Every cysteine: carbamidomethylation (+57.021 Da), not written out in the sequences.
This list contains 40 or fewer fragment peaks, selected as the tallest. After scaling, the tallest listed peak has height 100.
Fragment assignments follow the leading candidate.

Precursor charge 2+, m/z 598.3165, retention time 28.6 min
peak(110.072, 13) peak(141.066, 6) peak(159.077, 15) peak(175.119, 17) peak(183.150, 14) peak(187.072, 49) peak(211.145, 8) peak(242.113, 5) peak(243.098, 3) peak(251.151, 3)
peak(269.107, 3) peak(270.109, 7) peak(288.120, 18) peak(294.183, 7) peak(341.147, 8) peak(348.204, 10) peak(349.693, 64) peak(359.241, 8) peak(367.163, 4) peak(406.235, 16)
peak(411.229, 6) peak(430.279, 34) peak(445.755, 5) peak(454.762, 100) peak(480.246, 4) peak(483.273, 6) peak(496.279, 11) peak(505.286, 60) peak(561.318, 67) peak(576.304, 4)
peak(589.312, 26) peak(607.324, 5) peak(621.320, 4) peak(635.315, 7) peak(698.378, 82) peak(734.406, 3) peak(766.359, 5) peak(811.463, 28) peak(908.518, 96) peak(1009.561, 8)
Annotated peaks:
175.119 → y1
359.241 → y3
430.279 → y4
561.318 → y5
698.378 → y6
349.693 → y6++
811.463 → y7
406.235 → y7++
908.518 → y8
454.762 → y8++
1009.561 → y9
505.286 → y9++
187.072 → b2
288.120 → b3
635.315 → b6
766.359 → b7
496.279 → y9-H2O++
270.109 → b3-H2O
367.163 → b4-H2O
480.246 → b5-H2O
159.077 → a2
607.324 → a6
589.312 → precursor-H2O++
183.150 → internal PL-CO
211.145 → internal PL
251.151 → internal LH
269.107 → internal HM
348.204 → internal PLH
621.320 → internal PLHMAA
110.072 → immonium H
Peptide: GETPLHMAAIR, 99%
Chemical formula: C51H86N16O15S | Calculated mass: 1194.6179 Da | Precursor error: +0.4 ppm | Explained intensity: 94% | Precursor neutral mass: 1194.618 Da | Stretches of unproven order: G1-E2, A9-I10

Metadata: The sample was prepared from Homo sapiens. Digestion of the proteins employed trypsin. Fragmentation: HCD.